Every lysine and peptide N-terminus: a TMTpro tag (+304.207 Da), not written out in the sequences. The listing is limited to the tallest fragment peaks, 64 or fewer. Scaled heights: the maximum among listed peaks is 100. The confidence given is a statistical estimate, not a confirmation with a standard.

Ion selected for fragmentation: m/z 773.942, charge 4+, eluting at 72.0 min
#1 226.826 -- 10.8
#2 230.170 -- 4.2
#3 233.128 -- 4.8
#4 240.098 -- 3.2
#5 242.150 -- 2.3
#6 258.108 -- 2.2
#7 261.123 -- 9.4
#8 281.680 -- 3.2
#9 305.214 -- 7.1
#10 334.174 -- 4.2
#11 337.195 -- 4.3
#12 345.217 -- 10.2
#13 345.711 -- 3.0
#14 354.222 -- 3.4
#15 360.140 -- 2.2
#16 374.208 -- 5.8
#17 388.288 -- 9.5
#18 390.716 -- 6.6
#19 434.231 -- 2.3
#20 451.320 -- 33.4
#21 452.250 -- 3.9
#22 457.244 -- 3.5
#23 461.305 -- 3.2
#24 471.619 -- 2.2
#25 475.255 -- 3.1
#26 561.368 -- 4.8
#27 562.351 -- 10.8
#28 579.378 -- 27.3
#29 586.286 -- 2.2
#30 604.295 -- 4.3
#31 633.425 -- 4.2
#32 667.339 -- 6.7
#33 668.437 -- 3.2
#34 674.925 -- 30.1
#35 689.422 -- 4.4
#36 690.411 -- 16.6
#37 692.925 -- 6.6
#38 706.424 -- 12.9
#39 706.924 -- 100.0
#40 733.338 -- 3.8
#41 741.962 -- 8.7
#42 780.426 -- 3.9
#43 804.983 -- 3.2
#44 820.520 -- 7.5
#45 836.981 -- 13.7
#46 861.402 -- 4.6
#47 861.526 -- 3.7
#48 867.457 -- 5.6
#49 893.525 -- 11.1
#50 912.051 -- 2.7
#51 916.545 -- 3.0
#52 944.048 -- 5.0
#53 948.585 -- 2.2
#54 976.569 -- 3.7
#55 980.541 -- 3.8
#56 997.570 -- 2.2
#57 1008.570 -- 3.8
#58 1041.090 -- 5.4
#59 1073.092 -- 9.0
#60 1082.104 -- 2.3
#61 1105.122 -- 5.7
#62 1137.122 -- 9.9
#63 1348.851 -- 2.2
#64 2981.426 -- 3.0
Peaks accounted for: 451.320 is y_1, 579.378 is y_2, 354.222 is y_3^2, 820.520 is y_4, 948.585 is y_5, 452.250 is b_1, 667.339 is b_3, 780.426 is b_4, 867.457 is b_5, 980.541 is b_6, 706.924 is b_7^2, 836.981 is b_9^2, 893.525 is b_10^2, 944.048 is b_11^2, 1008.570 is b_12^2, 1073.092 is b_13^2, 1137.122 is b_14^2, 561.368 is y_2-H2O, 562.351 is y_2-NH3, 281.680 is y_2-NH3^2, 690.411 is y_3-NH3, 345.711 is y_3-NH3^2, 916.545 is b_6-CH4SO, 1348.851 is b_7-CH4SO, 233.128 is int. PY-CO, 240.098 is int. EQ-H2O, 242.150 is int. QI, 258.108 is int. EQ, 261.123 is int. PY, 360.140 is int. TEE, 374.208 is int. PYL, 475.255 is int. PYLT, 604.295 is int. PYLTE, 633.425 is int. SLK, 733.338 is int. PYLTEE, 305.214 is cleaved tag
Candidate sequences: {"M[+15.9949]TNLSLKPYLTEEQIQQK": 0.50, "M[+15.9949]TNLSLKPYITEEQIQQK": 0.50}
Mass alone cannot separate the I and L versions.

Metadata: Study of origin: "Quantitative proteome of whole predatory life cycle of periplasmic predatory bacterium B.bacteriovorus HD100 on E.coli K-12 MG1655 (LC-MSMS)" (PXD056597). The biological source of the sample is Bdellovibrio bacteriovorus HD100. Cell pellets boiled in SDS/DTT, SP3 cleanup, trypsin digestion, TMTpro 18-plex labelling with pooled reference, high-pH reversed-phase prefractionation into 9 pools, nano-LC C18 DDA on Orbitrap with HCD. Sample details: strain: HD100 and K-12 MG1655; material: cell pellet; genotype: wild type; medium: Ca/HEPES buffer. Digest: trypsin. Data were collected on Orbitrap Fusion Lumos.